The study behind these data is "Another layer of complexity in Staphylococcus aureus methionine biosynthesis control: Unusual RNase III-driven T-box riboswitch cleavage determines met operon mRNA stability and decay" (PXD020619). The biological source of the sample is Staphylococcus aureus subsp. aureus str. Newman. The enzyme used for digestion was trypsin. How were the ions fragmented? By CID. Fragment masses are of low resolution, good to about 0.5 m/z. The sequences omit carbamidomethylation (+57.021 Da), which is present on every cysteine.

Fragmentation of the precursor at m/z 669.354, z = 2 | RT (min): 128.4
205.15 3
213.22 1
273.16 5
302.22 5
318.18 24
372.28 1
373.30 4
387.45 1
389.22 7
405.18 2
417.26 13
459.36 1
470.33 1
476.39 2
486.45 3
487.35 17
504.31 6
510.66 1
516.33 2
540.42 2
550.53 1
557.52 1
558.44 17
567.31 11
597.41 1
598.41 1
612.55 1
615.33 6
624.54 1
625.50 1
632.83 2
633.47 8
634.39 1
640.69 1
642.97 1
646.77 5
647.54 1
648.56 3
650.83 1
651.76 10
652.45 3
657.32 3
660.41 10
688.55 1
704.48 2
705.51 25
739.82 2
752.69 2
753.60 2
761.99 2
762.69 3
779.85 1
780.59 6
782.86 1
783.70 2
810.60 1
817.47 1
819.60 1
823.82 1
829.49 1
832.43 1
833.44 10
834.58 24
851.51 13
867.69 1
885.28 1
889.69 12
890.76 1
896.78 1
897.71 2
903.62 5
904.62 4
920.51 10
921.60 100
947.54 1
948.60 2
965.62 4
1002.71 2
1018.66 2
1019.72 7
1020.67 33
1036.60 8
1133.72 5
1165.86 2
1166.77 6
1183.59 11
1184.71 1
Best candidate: GFLVSEFANAFK[+8.0142] (very strong)
Formula: C58[13C]6H92N12[15N]2O17; Share of listed intensity explained: 76%; Bond coverage: 10 of 11; Protein match: Uncharacterized protein (NWMN_2091, A0A0H3KI57); Protein positions: 272-283; Precursor neutral mass: 1336.693 Da; Stretches of unproven order: G1-F2
Identified fragments: 302.22: y2, 373.30: y3, 487.35: y4, 558.44: y5, 705.51: y6, 834.58: y7, 921.60: y8, 1020.67: y9, 1133.72: y10, 567.31: y10++, 205.15: b2, 318.18: b3, 417.26: b4, 504.31: b5, 633.47: b6, 780.59: b7, 851.51: b8, 965.62: b9, 1036.60: b10, 1183.59: b11, 540.42: y5-H2O, 903.62: y8-H2O, 486.45: b5-H2O, 615.33: b6-H2O, 833.44: b8-H2O, 1019.72: b10-NH3, 1166.77: b11-NH3, 389.22: a4, 660.41: precursor-H2O++, 634.39: b6 isotope, 1184.71: b11 isotope